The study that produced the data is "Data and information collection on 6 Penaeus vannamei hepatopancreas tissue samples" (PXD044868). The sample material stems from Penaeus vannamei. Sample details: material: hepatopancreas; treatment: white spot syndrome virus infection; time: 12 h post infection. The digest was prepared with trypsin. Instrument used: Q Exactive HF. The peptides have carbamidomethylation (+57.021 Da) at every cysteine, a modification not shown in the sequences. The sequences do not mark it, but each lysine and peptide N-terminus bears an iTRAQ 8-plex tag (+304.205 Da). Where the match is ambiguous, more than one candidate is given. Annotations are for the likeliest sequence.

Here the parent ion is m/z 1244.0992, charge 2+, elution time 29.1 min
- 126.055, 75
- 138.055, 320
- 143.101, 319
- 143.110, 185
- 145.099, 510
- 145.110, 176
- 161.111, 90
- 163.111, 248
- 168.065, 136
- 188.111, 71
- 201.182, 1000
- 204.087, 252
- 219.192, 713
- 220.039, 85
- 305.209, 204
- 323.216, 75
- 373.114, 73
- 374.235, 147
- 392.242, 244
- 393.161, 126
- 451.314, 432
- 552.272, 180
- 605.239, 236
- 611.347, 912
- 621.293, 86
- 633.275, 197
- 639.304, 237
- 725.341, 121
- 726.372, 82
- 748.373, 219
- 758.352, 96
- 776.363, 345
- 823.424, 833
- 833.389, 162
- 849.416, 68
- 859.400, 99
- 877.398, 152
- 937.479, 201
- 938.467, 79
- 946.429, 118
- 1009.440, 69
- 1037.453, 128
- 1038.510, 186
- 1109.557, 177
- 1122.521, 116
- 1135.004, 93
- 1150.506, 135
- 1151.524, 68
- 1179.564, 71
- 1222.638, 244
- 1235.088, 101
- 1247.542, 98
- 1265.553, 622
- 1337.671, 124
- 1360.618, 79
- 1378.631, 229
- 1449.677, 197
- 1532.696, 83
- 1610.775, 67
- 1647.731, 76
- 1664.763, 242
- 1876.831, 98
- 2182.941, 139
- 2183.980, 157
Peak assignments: y1 +K at 451.314, y2 +C at 611.347, y3 +D at 726.372, y4 +P at 823.424, y5 +N at 937.479, y6 +T at 1038.510, y7 +A at 1109.557, y8 +L at 1222.638, y9 +D at 1337.671, y11 +CL at 1610.775, b1 +S at 392.242, b2 +C at 552.272, b3 +S at 639.304, b4 +H at 776.363, b5 +T at 877.398, b6 +C at 1037.453, b7 +L at 1150.506, b8 +D at 1265.553, b8++ at 633.275, b9 +L at 1378.631, b10 +A at 1449.677, b10++ at 725.341, b12 +TN at 1664.763, b14 +PD at 1876.831, b3-H2O at 621.293, b4-H2O at 758.352, b5-H2O at 859.400, b8-H2O at 1247.542, b9-H2O at 1360.618, b11-H2O at 1532.696, b12-NH3 at 1647.731, a4 at 748.373, a5 at 849.416, a6 at 1009.440, a7 at 1122.521, parent-H2O++ at 1235.088, int(PDC) at 373.114, tag ion at 305.209
Assignment: SCSHTCLDLATNPDCK (prob. 0.99)
Elemental formula: C87[13C]14H167N29[15N]2O35S3
Calculated monoisotopic mass: 2486.1813 Da
Mass error: +1.0 ppm
Share of listed intensity explained: 58%
Species: Penaeus vannamei
Observed mass: 2486.184 Da
Order taken from the database: none